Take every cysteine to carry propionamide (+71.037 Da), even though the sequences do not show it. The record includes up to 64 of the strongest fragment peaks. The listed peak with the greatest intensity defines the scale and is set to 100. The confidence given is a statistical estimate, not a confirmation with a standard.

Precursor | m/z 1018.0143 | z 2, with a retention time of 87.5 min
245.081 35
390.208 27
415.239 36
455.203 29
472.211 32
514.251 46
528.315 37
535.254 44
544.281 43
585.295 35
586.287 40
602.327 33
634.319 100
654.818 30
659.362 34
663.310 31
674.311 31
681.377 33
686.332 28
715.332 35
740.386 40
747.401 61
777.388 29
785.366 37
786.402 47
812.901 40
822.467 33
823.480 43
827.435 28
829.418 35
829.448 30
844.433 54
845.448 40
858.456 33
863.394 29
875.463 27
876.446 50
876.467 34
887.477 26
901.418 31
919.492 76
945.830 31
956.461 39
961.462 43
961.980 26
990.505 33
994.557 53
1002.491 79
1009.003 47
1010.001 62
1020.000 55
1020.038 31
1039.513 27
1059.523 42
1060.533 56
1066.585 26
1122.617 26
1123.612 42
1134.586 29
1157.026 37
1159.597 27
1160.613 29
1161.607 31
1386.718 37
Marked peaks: 390.21 -> y(4); 415.24 -> b(4); 528.32 -> b(5); 544.28 -> y(6)-18; 786.40 -> b(7); 901.42 -> b(8); 919.49 -> y(9); 961.46 -> y(19)^2+; 1009.00 -> precursor-18^2+; 1060.53 -> y(11)-17; 1134.59 -> y(12)
Call: LPFGIEEN[+0.9840]GGTPFLTAASGR
Confidence: 70%
Alternatives: something else (prob. 30%)
Neutral mass: 2034.014 Da

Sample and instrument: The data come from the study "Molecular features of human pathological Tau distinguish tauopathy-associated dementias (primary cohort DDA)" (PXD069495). Taxonomy: Homo sapiens. Experimental condition: material: cerebral cortex; clinical group: chronic traumatic encephalopathy; extract: sarkosyl-insoluble fraction. The enzyme used for digestion was trypsin. Instrument | timsTOF Pro.